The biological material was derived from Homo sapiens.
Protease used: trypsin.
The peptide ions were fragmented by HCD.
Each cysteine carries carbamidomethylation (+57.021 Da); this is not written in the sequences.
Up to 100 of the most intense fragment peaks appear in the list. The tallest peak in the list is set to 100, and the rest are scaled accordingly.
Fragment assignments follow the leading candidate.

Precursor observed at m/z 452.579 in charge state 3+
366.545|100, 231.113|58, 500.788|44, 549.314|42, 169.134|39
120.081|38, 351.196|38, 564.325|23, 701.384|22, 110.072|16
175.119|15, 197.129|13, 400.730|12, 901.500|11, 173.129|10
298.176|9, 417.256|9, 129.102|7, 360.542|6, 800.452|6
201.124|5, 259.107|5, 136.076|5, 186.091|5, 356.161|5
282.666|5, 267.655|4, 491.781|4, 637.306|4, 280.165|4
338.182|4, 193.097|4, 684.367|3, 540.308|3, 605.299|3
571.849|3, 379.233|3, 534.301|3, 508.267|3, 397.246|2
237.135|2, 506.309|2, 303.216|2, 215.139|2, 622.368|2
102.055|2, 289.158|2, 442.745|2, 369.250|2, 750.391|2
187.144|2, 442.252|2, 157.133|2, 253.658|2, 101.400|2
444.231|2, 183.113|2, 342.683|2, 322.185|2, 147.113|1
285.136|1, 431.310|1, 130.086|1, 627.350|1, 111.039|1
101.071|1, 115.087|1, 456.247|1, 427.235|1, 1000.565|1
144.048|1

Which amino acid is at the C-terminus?
R, that is, arginine.

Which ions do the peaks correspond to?
y1 +R (175.12), y2 +K (303.22), y3 +N (417.26), y4 +F (564.33), y4^2 (282.67), y5 +H (701.38), y5^2 (351.20), y6 +V (800.45), y6^2 (400.73), y7 +T (901.50), y8 +V (1000.57), y8^2 (500.79), y9^2 +P (549.31), y9^3 (366.55), b2 +(pyro)-QF (259.11), b3 +P (356.16), y5-NH3^2 (342.68), y7-H2O^2 (442.25), y7-NH3^2 (442.75), y8-H2O^2 (491.78), y9-H2O^2 (540.31), a2 (231.11), internal PV-CO (169.13), internal VT-CO (173.13), internal VT-H2O (183.11), internal PV (197.13), internal VT (201.12), internal VH (237.14), internal PVT-H2O (280.17), internal HF (285.14), internal PVT (298.18), internal TVH (338.18), internal PVTV (397.25), internal PVTVH (534.30), Imm-Q (101.07), Imm-H (110.07), Imm-F (120.08)

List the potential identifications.
* (pyro)-QFPVTVHFNKR (confidence 99%)